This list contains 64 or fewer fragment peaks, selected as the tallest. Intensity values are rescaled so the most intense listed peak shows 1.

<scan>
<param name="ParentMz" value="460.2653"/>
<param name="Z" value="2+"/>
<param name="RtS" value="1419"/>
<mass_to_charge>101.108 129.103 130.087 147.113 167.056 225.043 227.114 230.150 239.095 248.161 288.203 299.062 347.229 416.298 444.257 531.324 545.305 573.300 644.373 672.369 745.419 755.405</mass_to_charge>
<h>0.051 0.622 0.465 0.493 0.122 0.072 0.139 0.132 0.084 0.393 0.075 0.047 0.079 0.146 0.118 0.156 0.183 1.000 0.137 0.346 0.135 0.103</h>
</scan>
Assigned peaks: imm K = 101.11, y1-H2O = 129.10, y1-NH3 = 130.09, y1 = 147.11, b2-NH3 = 227.11, y2-H2O = 230.15, y2 = 248.16, y3 = 347.23, b4 = 444.26, a5 = 545.31, b5 = 573.30, a6 = 644.37, b6 = 672.37, b7-H2O = 755.41
Leading candidate: SRTVEVTK - firm, 99%
Modified residues: none
Precursor mass error: +2.8 ppm
Share of listed intensity explained: 84%
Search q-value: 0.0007
Species: Equus caballus
Observed mass: 918.516 Da
Order taken from the database: S1-V4

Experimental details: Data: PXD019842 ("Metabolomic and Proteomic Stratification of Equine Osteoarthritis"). The sample analysed here came from Equus caballus. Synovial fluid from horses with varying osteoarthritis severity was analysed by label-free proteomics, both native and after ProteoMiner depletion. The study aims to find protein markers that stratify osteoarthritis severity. Conditions of this sample: material: synovial fluid; extract: ProteoMiner depleted. The digesting enzyme was trypsin. Instrument for these spectra: Q Exactive.